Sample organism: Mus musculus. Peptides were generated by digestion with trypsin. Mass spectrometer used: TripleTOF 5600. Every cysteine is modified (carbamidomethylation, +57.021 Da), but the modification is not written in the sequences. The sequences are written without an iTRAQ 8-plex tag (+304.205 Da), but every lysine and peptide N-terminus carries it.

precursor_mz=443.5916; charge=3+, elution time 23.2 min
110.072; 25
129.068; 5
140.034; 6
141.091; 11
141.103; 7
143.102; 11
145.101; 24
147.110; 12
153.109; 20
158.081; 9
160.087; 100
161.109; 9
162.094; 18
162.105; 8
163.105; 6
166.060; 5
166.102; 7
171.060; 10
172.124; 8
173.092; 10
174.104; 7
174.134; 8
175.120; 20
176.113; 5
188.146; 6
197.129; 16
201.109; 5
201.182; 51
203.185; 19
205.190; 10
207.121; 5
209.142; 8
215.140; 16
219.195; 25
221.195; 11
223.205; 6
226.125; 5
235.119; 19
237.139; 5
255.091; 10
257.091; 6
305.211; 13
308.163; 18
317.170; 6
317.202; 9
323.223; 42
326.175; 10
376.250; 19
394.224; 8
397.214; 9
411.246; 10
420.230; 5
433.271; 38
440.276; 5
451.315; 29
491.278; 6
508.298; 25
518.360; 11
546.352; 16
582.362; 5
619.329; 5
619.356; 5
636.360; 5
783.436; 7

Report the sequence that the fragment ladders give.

The precursor has m/z 443.5916 and charge 3+, which gives a neutral mass of 1327.753 Da.

With water plus a proton (19.018) as the starting point, the y ladder from the C-terminus reads:
y1 175.120: +156.102 = R
y3 411.246: +236.126 = maybe H + V; order not shown
y4 508.298: +97.052 = P
y5 636.360: +128.062 = Q
y6 783.436: +147.076 = F
Last y ion to MH+: 545.32 = a gap that this step does not resolve

We read the b series from the N-terminus, starting from a proton (1.007):
b1 376.250: +375.243 = A with the terminal +304.21
b2 433.271: +57.021 = G
b3 546.352: +113.081 = L/I

That gives AGLFQP(236.126 Da)R; these steps do not settle the rest. Any L could be I.

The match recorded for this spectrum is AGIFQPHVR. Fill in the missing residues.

- HV: calculated 236.127, observed 236.126
Calculated mass 1327.767 Da; observed 1327.753 Da.

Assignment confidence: 99%
Explained peaks: 433.27 -> b2, 508.30 -> y4, 110.07 -> imm H, 175.12 -> y1, 376.25 -> b1, 546.35 -> b3, 305.21 -> cleaved tag, 518.36 -> a3, 411.25 -> y3, 394.22 -> y3-NH3, 783.44 -> y6, 491.28 -> y4-NH3, 619.33 -> y5-NH3, 636.36 -> y5